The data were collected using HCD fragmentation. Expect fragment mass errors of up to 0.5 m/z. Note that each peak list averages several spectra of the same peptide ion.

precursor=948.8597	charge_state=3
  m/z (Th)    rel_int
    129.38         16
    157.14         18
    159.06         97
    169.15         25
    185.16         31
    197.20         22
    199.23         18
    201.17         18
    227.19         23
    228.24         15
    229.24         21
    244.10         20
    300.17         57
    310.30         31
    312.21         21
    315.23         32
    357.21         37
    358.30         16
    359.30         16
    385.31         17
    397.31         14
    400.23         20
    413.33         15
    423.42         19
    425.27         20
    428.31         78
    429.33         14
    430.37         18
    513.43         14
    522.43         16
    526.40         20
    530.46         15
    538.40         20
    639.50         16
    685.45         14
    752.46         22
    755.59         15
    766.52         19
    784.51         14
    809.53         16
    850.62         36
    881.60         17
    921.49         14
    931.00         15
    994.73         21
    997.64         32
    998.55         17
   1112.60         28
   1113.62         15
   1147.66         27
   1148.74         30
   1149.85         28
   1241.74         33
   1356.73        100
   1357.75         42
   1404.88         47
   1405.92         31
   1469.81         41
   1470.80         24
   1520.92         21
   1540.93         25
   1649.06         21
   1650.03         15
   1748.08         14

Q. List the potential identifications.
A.
- LADLFDPVLLVEDPALELELLEHLK - 0.99

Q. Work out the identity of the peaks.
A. a2 = 157.14, b2 = 185.16, y3(2+) = 199.23, b3 = 300.17, a4 = 385.31, y3 = 397.31, b4 = 413.33, y4 = 526.40, y5 = 639.50, y6 = 752.46, y7 = 881.60, y16(2+) = 931.00, y8 = 994.73, y12 = 1404.88, y12 13C = 1405.92, y14 = 1649.06, y14 13C = 1650.03, y15 = 1748.08

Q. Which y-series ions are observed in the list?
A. y3, y4, y5, y6, y7, y8, y12, y14, y15 and y16.

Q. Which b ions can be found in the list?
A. b2, b3 and b4.